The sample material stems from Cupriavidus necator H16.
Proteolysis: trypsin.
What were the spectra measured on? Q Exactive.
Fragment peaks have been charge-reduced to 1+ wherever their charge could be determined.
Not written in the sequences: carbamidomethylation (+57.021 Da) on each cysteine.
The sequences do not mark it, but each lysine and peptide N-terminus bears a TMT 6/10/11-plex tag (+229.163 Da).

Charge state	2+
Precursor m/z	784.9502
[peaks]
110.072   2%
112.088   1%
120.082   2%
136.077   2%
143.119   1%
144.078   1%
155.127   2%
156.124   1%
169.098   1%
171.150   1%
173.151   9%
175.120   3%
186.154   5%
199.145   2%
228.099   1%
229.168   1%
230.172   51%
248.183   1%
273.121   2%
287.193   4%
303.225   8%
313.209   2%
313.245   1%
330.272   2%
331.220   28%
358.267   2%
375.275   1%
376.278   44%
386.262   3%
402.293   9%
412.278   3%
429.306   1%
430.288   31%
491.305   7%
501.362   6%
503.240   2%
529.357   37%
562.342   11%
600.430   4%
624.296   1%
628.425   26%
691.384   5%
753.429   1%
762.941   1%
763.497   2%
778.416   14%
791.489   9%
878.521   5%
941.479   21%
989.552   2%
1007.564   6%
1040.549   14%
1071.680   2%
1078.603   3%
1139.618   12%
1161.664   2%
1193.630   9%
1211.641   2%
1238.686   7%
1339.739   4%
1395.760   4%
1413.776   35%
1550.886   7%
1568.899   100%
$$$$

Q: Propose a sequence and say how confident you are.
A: TVVVYSEADK [secure]

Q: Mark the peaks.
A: y1 = 376.28; y2 = 491.31; y3 = 562.34; y4 = 691.38; y5 = 778.42; y6 = 941.48; y7 = 1040.55; y8 = 1139.62; y9 = 1238.69; b1 = 331.22; b2 = 430.29; b3 = 529.36; b4 = 628.43; b5 = 791.49; b6 = 878.52; b7 = 1007.56; b8 = 1078.60; b9 = 1193.63; y1-H2O = 358.27; b2-H2O = 412.28; b7-H2O = 989.55; a1 = 303.23; a2 = 402.29; a3 = 501.36; a4 = 600.43; a5 = 763.50; parent = 1568.90; int(VV-CO) = 171.15; int(VV) = 199.15; Imm-Y = 136.08; tag ion = 230.17

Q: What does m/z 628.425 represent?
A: mz=628.425; ion=b4; description=the first 4 residues (TVVV), charge 1+

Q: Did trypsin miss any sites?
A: None present.

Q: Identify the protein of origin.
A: Biotin carboxylase (accC2, Q0K6X4), residues 28 to 37.